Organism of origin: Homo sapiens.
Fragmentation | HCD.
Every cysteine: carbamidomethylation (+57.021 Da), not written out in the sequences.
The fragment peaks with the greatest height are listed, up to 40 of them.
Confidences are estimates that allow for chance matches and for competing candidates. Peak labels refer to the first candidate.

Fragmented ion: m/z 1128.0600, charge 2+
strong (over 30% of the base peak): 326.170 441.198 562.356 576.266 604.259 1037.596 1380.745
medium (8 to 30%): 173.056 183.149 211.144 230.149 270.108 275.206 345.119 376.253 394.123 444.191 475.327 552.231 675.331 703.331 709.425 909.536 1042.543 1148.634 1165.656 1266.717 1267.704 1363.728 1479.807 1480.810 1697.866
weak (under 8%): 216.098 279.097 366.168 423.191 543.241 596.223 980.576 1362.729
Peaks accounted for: 275.21 is y2 | 376.25 is y3 | 475.33 is y4 | 562.36 is y5 | 709.43 is y6 | 909.54 is y8 | 980.58 is y9 | 1037.60 is y10 | 1165.66 is y11 | 1266.72 is y12 | 1380.75 is y13 | 1479.81 is y14 | 173.06 is b1 | 270.11 is b2 | 1148.63 is y11-17 | 1362.73 is y13-18 | 1363.73 is y13-17 | 183.15 is int PL-28 | 211.14 is int PL | 216.10 is int NT | 230.15 is int TK | 279.10 is int DY | 326.17 is int PLD | 394.12 is int DDY | 441.20 is int PLDD | 604.26 is int PLDDY | 703.33 is int PLDDYV | 1480.81 is y14 iso1
Shortlist:
#1 [+43.0058]-EPLDDYVNTQGASLFSVTKK - 0.99
Mods: carbamylation on the N-terminus | Matched intensity: 79% | Source protein: Plasminogen (PLG, P00747) | Residues: 20-39 | Observed mass: 2254.105 Da | Order taken from the database: L3-Y6, S13-L14